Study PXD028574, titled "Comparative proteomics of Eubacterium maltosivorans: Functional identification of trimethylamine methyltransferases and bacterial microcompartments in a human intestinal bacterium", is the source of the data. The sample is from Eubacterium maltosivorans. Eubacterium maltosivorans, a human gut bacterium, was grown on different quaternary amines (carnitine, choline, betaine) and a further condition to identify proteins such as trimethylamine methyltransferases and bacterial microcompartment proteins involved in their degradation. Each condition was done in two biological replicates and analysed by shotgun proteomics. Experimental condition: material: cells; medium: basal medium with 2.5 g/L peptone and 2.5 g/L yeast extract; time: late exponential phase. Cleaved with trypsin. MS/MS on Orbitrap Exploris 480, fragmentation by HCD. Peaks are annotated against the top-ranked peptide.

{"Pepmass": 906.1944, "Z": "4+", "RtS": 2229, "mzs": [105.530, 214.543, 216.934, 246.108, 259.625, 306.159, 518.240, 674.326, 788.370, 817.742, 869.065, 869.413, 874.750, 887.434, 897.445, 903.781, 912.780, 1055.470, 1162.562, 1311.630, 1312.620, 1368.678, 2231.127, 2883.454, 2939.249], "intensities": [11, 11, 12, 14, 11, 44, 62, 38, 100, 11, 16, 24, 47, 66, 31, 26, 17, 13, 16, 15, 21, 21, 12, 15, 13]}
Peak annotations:
- 246.11: b3
- 259.63: y4++
- 306.16: y2
- 518.24: y4
- 674.33: y6
- 788.37: y7
- 817.74: b21+++
- 869.41: y8-H2O
- 874.75: b23+++
- 887.43: y8
- 1311.63: b23++
Ranked matches:
* TGSLVVAHTEHEM[Oxidation]MKLHELYQNGLVNGVPDMR [0.45]
* TGSLVVAHTEHEMM[Oxidation]KLHELYQNGLVNGVPDMR [0.45]
The peaks do not settle the modification site.